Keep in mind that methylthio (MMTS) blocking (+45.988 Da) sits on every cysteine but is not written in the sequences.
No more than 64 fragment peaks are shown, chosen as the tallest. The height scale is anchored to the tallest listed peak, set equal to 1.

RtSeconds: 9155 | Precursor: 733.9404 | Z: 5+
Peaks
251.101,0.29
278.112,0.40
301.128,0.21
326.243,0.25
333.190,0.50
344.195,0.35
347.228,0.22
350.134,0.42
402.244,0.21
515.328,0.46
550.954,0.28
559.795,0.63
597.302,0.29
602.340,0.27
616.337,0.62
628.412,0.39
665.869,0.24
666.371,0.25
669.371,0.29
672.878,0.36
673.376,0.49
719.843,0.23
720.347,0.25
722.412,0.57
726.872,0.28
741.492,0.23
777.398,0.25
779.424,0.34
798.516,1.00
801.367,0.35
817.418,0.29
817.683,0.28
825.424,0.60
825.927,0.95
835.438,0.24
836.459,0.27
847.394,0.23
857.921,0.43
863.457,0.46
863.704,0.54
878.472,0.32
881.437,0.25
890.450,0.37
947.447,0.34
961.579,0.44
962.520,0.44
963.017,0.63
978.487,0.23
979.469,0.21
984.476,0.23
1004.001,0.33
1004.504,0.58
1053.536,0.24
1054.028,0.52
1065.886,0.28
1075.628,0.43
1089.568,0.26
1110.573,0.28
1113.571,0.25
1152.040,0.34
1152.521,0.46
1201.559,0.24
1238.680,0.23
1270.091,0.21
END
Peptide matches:
  DAYSGGSVNLYHVTEDGWIYHGNHDVGELFWK 90%
Elemental formula: C168H229N43O51
Bonds covered: 10 of 31
Observed mass: 3664.666 Da
Order not shown by the fragments: D1-Y3, S4-Y11, T14-D16, G17-W18, H21-D25, V26-F30, W31-K32
Peak identities: 333.190 = y2 | 857.921 = y14(2+) | 350.134 = b3 | 801.367 = y13(2+) | 1152.040 = y19(2+) | 878.472 = y7 | 720.347 = y12(2+) M+1 | 1201.559 = y20(2+) | 719.843 = y12(2+) | 979.469 = y16(2+) | 1270.091 = y21(2+)

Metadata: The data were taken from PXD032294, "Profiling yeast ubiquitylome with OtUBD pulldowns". This sample is of Saccharomyces cerevisiae origin. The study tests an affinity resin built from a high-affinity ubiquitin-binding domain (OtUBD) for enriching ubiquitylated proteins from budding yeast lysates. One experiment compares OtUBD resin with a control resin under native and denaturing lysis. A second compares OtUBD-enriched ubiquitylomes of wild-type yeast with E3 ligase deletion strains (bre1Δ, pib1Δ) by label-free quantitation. Recorded for this sample: material: whole cell lysate, affinity pulldown eluate; medium: YPD; time: mid-exponential phase. The enzyme used for digestion was trypsin. The experiment used Q Exactive as its mass spectrometer.